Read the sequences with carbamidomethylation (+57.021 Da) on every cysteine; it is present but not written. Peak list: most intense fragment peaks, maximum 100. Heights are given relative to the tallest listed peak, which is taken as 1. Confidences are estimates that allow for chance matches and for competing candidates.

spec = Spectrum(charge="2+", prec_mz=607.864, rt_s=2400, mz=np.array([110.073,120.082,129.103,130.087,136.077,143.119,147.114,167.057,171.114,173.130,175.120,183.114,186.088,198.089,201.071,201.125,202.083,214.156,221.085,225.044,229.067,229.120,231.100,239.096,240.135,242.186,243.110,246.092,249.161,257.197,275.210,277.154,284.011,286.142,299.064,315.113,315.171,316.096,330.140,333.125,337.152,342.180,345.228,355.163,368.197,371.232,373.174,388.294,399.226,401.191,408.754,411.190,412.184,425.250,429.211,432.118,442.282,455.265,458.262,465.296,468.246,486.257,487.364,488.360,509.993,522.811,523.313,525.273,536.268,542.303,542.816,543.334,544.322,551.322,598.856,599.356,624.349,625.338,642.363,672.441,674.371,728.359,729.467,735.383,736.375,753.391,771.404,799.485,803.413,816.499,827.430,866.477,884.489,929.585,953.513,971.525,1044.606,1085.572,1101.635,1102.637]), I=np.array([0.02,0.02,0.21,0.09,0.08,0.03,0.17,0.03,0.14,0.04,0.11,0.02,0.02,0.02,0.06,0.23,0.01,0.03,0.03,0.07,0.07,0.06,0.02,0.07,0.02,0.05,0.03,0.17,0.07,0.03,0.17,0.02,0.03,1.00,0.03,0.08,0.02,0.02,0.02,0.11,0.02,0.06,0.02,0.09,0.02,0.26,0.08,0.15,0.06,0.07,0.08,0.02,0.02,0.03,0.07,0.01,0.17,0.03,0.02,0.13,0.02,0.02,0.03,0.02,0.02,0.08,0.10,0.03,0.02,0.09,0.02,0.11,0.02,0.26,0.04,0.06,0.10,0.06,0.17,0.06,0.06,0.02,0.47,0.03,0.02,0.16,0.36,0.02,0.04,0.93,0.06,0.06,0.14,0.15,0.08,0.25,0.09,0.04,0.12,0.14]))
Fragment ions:
129.103 → y1-H2O
130.087 → y1-NH3
143.119 → a2
147.114 → y1
171.114 → b2
173.130 → int(LS-CO)
183.114 → int(LS-H2O)
186.088 → int(GQ)
201.125 → int(LS)
202.083 → int(SGG)
229.120 → int(DL)
242.186 → int(LK)
243.110 → int(GGQ)
257.197 → y2-H2O
275.210 → y2
286.142 → b3
315.171 → int(LSGG)
330.140 → int(SGGQ)
342.180 → int(GGQV)
371.232 → a4
373.174 → int(GDLS)
388.294 → y3
399.226 → b4
408.754 → y8 2+
458.262 → a5
465.296 → y9 2+
468.246 → b5-H2O
486.257 → b5
487.364 → y4
522.811 → y10 2+
523.313 → y10 2+ isotope
525.273 → b6-H2O
551.322 → y11 2+
598.856 → precursor-H2O 2+
599.356 → precursor-NH3 2+
672.441 → y6
728.359 → b8
729.467 → y7
816.499 → y8
827.430 → b9
929.585 → y9
1044.606 → y10
1101.635 → y11
1102.637 → y11 isotope
Best candidate: LGDLSGGQVLKK (very high, 99%)
Mods: none | Formula: C53H95N15O17 | Calculated mass: 1213.7030 Da | Bond coverage: 10 of 11 | Protein: Heme oxygenase 1 (HMOX1, P09601) | Residues: 138-149 | Neutral mass: 1213.713 Da | Residues the ladder does not order: G7-Q8

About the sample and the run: The sample was taken from Homo sapiens. MS/MS fragmentation: HCD.